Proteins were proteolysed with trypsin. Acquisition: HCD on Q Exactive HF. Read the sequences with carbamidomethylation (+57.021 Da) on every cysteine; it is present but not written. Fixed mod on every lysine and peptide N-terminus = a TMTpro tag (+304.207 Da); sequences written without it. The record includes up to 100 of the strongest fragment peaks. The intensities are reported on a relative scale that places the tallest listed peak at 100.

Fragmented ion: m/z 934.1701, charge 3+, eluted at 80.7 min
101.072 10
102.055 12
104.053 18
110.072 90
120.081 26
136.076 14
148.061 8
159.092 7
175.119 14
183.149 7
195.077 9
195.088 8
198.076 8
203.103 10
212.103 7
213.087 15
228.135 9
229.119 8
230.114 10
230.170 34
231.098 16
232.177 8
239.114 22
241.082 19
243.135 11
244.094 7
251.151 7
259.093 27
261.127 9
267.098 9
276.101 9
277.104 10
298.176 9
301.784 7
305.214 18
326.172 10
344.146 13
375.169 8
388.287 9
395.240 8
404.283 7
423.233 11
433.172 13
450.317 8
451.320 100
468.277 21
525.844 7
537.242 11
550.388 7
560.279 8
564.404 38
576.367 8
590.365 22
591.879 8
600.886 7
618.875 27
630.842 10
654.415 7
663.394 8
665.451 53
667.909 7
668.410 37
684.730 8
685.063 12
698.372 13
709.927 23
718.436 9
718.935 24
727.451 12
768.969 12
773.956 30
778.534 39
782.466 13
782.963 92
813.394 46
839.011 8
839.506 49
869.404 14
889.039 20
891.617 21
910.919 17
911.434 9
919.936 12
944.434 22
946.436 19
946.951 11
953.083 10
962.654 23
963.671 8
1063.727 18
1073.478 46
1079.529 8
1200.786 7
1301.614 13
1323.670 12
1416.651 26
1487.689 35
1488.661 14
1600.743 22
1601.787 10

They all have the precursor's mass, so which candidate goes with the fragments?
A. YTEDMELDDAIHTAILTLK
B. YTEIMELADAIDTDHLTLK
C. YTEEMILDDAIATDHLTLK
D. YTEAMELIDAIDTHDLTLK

A
The counts of b and y ions that match are 15 for A, 6 for B, 6 for C and 6 for D.

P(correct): 99%
Fragment matches: 451.320 -> y1, 564.404 -> y2, 665.451 -> y3, 778.534 -> y4, 891.617 -> y5, 962.654 -> y6, 600.886 -> y8^2+, 468.277 -> b1, 698.372 -> b3, 813.394 -> b4, 944.434 -> b5, 1073.478 -> b6, 1600.743 -> b11, 869.404 -> b12^2+, 919.936 -> b13^2+, 591.879 -> y8-18^2+, 910.919 -> b13-18^2+, 946.436 -> b14-18^2+, 344.146 -> internal LDD, 423.233 -> internal AIHT, 102.055 -> imm. E, 104.053 -> imm. M, 110.072 -> imm. H, 136.076 -> imm. Y, 305.214 -> whole tag